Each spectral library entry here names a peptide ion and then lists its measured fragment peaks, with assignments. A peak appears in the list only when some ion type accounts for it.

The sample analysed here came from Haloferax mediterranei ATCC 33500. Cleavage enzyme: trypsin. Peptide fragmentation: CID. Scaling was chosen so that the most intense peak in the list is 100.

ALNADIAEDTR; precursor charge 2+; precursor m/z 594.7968
86.094 : 94 immonium L/I
157.131 : 82 a(2)
185.128 : 100 b(2)
228.134 : 25 internal-LN
276.168 : 25 y(2)
299.171 : 68 b(3)
370.205 : 22 b(4)
485.235 : 24 b(5)
502.741 : 45 y(9) 2+
520.234 : 22 y(4)
559.282 : 14 y(10) 2+
591.272 : 66 y(5)
704.352 : 50 y(6)
819.386 : 47 y(7)
890.413 : 34 y(8)
987.433 : 13 y(9)-NH3
1004.450 : 36 y(9)
How sure: 99%

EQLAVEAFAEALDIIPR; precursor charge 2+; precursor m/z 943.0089
86.096 : 33 immonium L/I
102.056 : 11 a(1)
120.080 : 11 immonium F
229.119 : 9 internal-VE
230.111 : 9 a(2)
240.096 : 19 b(2)-H2O
258.108 : 37 b(2)
272.171 : 100 y(2)
353.182 : 24 b(3)-H2O
371.193 : 41 b(3)
385.253 : 57 y(3)
424.215 : 38 b(4)-H2O
442.227 : 24 b(4)
498.345 : 15 y(4)
513.300 : 12 a(5)
541.297 : 27 b(5)
613.368 : 28 y(5)
652.329 : 11 b(6)-H2O
670.347 : 22 b(6)
723.371 : 15 b(7)-H2O
726.443 : 27 y(6)
741.373 : 11 b(7)
797.489 : 16 y(7)
871.430 : 10 b(8)-NH3
888.450 : 10 b(8)
926.528 : 30 y(8)
959.499 : 8 b(9)
997.566 : 35 y(9)
1088.513 : 11 b(10)
1144.638 : 30 y(10)
1159.562 : 12 b(11)
1215.661 : 27 y(11)
1272.638 : 11 b(12)
1344.714 : 36 y(12)
1443.782 : 33 y(13)
1500.754 : 10 b(14)
How sure: 99%

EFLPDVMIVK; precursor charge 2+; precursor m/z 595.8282
70.064 : 5 immonium P
86.096 : 100 immonium L/I
129.101 : 8 y(1)-H2O
211.145 : 4 internal-LP
213.087 : 7 internal-PD
215.100 : 3 internal-DV
231.115 : 14 internal-VM
246.183 : 11 y(2)
249.123 : 44 a(2)
259.106 : 11 b(2)-H2O
277.116 : 66 b(2)
312.152 : 11 internal-PDV
359.262 : 4 y(3)
362.205 : 4 a(3)
372.192 : 4 b(3)-H2O
390.199 : 10 b(3)
401.230 : 79 y(7) 2+
443.195 : 4 internal-PDVM
457.769 : 12 y(8) 2+
490.297 : 3 y(4)
556.274 : 3 internal-PDVMI
589.377 : 6 y(5)
655.347 : 8 internal-PDVMIV
704.393 : 8 y(6)
801.451 : 85 y(7)
914.533 : 15 y(8)
How sure: 99%

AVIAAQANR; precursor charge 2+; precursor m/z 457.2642
72.080 : 36 immonium V
86.096 : 100 immonium L/I
143.119 : 86 a(2)
157.134 : 26 internal-IA-CO
171.114 : 56 b(2)
185.127 : 24 internal-IA
244.630 : 9 y(4) 2+
271.140 : 4 internal-AAQ
284.197 : 39 b(3)
289.164 : 4 y(2)
315.664 : 6 y(6) 2+
355.234 : 30 b(4)
360.201 : 16 y(3)
372.209 : 42 y(7) 2+
488.253 : 26 y(4)
559.291 : 76 y(5)
630.331 : 67 y(6)
743.415 : 60 y(7)
How sure: 99%